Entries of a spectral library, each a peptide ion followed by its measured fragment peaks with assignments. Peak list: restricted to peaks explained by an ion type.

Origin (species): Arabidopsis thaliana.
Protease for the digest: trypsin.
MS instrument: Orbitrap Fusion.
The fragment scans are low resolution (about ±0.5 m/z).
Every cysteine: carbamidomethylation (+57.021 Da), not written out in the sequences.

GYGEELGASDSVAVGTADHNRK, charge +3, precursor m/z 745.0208
mz 193.1 intens 48 a2
mz 221.1 intens 20 b2
mz 278.1 intens 17 b3
mz 379.2 intens 6 a4
mz 407.1 intens 11 b4
mz 417.1 intens 5 y3
mz 419.1 intens 5 y12+++
mz 457.3 intens 6 y13+++
mz 518.2 intens 6 b5-H2O
mz 554.3 intens 17 y4
mz 621.3 intens 8 a6
mz 649.2 intens 10 b6
mz 669.3 intens 12 y5
mz 728.8 intens 25 y14++
mz 764.8 intens 19 y15++
mz 792.9 intens 100 y16++
mz 841.5 intens 8 y7
mz 849.4 intens 38 y17++
mz 898.4 intens 38 y8
mz 899.4 intens 17 y8 isotope
mz 914.4 intens 22 y18++
mz 978.5 intens 9 y19++
mz 997.5 intens 16 y9
mz 997.9 intens 9 y20-H2O++
mz 1007.0 intens 23 y20++
mz 1068.6 intens 36 y10
mz 1069.5 intens 12 y10 isotope
Estimated probability: 0.99

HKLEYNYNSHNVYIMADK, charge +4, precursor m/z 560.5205
mz 262.1 intens 37 y2
mz 266.2 intens 21 b2
mz 333.2 intens 63 y3
mz 420.2 intens 47 y7++
mz 464.3 intens 100 y4
mz 467.9 intens 93 b11+++
mz 545.8 intens 25 y9++
mz 556.0 intens 33 precursor-H2O++++
mz 577.3 intens 67 y5
mz 646.2 intens 48 y11++
mz 727.8 intens 60 y12++
mz 740.4 intens 54 y6
mz 741.3 intens 26 y6 isotope
mz 750.3 intens 47 b12++
mz 785.4 intens 24 b6
mz 831.9 intens 34 b13++
mz 839.4 intens 23 y7
mz 953.4 intens 27 y8
Estimated probability: 0.99